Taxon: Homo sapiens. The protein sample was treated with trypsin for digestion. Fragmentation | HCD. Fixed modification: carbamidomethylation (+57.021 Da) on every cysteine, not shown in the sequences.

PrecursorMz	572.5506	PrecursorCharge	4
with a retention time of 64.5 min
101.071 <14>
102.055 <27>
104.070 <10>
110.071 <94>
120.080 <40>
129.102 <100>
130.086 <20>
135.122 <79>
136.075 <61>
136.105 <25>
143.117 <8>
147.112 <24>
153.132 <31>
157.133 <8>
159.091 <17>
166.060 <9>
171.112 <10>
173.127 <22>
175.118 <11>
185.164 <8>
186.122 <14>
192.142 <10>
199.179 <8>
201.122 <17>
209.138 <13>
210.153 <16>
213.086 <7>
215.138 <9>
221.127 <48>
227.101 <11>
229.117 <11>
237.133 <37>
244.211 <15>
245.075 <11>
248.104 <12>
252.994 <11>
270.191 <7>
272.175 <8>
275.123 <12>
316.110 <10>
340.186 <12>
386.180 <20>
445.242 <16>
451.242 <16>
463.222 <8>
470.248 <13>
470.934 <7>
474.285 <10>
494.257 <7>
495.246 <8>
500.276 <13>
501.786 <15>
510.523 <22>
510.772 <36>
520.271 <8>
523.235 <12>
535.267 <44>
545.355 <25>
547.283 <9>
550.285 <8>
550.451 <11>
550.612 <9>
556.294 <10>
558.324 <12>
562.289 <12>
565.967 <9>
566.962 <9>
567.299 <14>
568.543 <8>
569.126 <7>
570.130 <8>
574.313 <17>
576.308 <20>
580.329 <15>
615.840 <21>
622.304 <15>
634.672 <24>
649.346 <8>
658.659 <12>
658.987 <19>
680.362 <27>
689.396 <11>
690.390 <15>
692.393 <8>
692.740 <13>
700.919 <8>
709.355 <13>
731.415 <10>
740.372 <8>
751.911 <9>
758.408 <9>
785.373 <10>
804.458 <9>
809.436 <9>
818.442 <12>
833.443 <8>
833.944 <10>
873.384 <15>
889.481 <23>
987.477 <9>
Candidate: TFHHVYSGKDLIAQARTGTGK - 99%
Modified residues: none
Theoretical neutral mass: 2286.1869 Da
Error: -5.9 ppm
Share of listed intensity explained: 43%
Bonds covered: 12 of 20
From protein: Nucleolar RNA helicase 2 (DDX21, Q9NR30)
Location: 216-236
Precursor neutral mass: 2286.173 Da
Residues the ladder does not order: T1-F2, S7-K9, A15-G20
Fragment ions: 147.112 is y1 | 690.390 is y7 | 818.442 is y8 | 889.481 is y9 | 445.242 is y9²⁺ | 501.786 is y10²⁺ | 558.324 is y11²⁺ | 615.840 is y12²⁺ | 751.911 is y15²⁺ | 833.443 is y16²⁺ | 634.672 is y18³⁺ | 680.362 is y19³⁺ | 510.523 is y19⁴⁺ | 386.180 is b3 | 523.235 is b4 | 622.304 is b5 | 785.373 is b6 | 129.102 is y1-H2O | 130.086 is y1-NH3 | 186.122 is y2-H2O | 221.127 is a2 | 495.246 is a4 | 101.071 is imm. Q | 110.071 is imm. H | 120.080 is imm. F | 136.075 is imm. Y | 510.772 is y19⁴⁺+i | 833.944 is y16²⁺+i